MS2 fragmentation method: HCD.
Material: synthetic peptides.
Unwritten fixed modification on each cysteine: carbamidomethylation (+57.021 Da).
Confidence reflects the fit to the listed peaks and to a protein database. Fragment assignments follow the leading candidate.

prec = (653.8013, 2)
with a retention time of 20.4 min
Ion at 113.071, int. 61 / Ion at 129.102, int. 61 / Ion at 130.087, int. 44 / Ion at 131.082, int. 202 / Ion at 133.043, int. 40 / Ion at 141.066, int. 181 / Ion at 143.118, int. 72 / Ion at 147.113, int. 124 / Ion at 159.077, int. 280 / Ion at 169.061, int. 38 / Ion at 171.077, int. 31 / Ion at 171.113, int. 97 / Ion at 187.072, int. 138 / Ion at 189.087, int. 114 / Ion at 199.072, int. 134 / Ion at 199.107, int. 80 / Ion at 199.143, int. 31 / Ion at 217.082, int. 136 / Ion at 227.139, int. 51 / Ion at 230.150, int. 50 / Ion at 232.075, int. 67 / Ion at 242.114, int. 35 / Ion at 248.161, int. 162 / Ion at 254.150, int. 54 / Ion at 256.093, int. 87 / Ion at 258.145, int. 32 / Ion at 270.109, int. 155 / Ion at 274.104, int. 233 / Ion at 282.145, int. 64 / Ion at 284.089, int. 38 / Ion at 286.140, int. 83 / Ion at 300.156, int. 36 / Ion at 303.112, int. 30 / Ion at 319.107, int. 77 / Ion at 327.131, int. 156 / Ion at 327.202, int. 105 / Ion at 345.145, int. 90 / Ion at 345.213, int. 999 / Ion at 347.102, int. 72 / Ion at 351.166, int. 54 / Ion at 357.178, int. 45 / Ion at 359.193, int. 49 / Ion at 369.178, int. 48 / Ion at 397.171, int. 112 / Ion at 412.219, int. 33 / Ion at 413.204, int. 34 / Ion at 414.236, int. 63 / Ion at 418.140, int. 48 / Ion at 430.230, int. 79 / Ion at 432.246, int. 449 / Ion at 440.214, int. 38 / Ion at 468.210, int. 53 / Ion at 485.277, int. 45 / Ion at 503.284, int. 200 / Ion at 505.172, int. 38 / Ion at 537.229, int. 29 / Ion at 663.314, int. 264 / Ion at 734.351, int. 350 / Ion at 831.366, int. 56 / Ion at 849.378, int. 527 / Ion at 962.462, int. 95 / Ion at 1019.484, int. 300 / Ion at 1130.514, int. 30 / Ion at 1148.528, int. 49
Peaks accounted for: 147.11 y1 +K, 248.16 y2 +T, 345.21 y3 +P, 432.25 y4 +S, 503.28 y5 +A, 663.31 y6 +C, 734.35 y7 +A, 849.38 y8 +D, 962.46 y9 +L, 1019.48 y10 +G, 1148.53 y11 +E, 159.08 b2 +AS, 345.15 b4 +EG, 129.10 y1-H2O, 130.09 y1-NH3, 230.15 y2-H2O, 327.20 y3-H2O, 414.24 y4-H2O, 485.28 y5-H2O, 831.37 y8-H2O, 1130.51 y11-H2O, 141.07 b2-H2O, 270.11 b3-H2O, 327.13 b4-H2O, 440.21 b5-H2O, 131.08 a2, 143.12 internal-GL-CO, 169.06 internal-EG-H2O, 171.11 internal-GL, 187.07 internal-EG, 189.09 internal-SE-CO, 199.07 internal-SE-H2O, 199.11 internal-PT, 217.08 internal-SE, 232.08 internal-AC, 256.09 internal-SEG-H2O, 274.10 internal-SEG, 282.15 internal-EGL-H2O, 286.14 internal-GLD, 300.16 internal-EGL, 303.11 internal-ACA, 319.11 internal-CAS, 347.10 internal-DAC, 357.18 internal-GLDA, 418.14 internal-DACA, 133.04 immonium C(cam)
Top candidate: ASEGLDACASPTK
ID confidence: 99%
Next best: nothing close
Elemental formula: C52H87N15O22S
Theoretical neutral mass: 1305.5871 Da
Mass error: +0.7 ppm
Intensity explained: 89%